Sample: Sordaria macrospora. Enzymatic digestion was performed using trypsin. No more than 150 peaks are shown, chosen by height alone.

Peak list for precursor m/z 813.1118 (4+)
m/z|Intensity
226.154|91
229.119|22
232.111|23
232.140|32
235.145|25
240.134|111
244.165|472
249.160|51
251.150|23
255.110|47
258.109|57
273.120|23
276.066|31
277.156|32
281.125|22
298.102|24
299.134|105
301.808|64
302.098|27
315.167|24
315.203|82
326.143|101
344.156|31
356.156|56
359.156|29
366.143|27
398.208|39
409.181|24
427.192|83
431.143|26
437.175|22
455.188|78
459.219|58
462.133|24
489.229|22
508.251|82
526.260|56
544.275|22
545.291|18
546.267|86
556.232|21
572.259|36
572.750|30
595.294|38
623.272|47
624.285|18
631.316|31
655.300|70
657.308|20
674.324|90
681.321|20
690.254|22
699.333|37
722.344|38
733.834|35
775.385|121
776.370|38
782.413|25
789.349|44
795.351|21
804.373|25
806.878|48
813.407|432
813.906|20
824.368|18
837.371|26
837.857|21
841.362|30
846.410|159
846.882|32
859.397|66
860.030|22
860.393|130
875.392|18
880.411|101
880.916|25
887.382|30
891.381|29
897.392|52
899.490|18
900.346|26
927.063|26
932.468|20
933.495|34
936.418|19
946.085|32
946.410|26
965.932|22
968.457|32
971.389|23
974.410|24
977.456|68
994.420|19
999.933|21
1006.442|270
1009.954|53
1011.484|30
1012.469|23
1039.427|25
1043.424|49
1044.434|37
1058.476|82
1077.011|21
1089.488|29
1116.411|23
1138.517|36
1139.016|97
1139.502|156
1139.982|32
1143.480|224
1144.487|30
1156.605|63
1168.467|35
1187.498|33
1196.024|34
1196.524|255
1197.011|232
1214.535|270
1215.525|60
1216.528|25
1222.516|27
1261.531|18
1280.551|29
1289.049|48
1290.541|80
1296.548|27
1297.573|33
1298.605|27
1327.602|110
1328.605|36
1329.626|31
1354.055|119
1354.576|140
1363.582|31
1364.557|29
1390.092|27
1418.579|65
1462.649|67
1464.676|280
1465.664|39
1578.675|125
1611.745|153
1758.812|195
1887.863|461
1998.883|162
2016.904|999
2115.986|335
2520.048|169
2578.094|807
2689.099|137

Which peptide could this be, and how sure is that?
* VTGGTGAEGEDC[Carbamidomethyl]VEEFFHLAHC[Carbamidomethyl]ATQC[Carbamidomethyl]AAPK, probability 90%

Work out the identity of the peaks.
- 244.165: y2
- 315.203: y3
- 546.267: y5
- 674.324: y6
- 775.385: y7
- 846.410: y8
- 1006.442: y9
- 1143.480: y10
- 572.259: y10^2
- 1214.535: y11
- 1327.602: y12
- 1464.676: y13
- 1611.745: y14
- 1758.812: y15
- 1887.863: y16
- 2016.904: y17
- 2115.986: y18
- 1058.476: y18^2
- 1138.517: y19^2
- 1196.024: y20^2
- 2520.048: y21
- 1289.049: y22^2
- 315.167: b4
- 544.275: b7
- 974.410: b11
- 226.154: y2-H2O
- 657.308: y6-NH3
- 1196.524: y11-H2O
- 1998.883: y17-H2O
- 999.933: y17-H2O^2
- 1187.498: y20-NH3^2
- 1280.551: y22-NH3^2
- 2689.099: y23-NH3
- 240.134: b3-H2O
- 398.208: b5-H2O
- 526.260: b7-H2O
- 655.300: b8-H2O
- 841.362: b10-H2O
- 1116.411: b12-H2O
- 946.410: a11
- 229.119: internal-VE
- 251.150: internal-HL
- 258.109: internal-GAE
- 273.120: internal-GGTG
- 276.066: internal-DC[Carbamidomethyl]
- 302.098: internal-GED
- 359.156: internal-TGAE
- 431.143: internal-EGED
- 1144.487: y10 13C
- 1328.605: y12 13C
Likely interfering peptide: YLYAAEGGEGVDAYVIDTGTNTEHVDFEGR, charge 4, m/z 812.87; its peaks: y2 232.140, b2 277.156, y4 508.251, y5 623.272, y6 722.344, y9 1089.488, y13 1462.649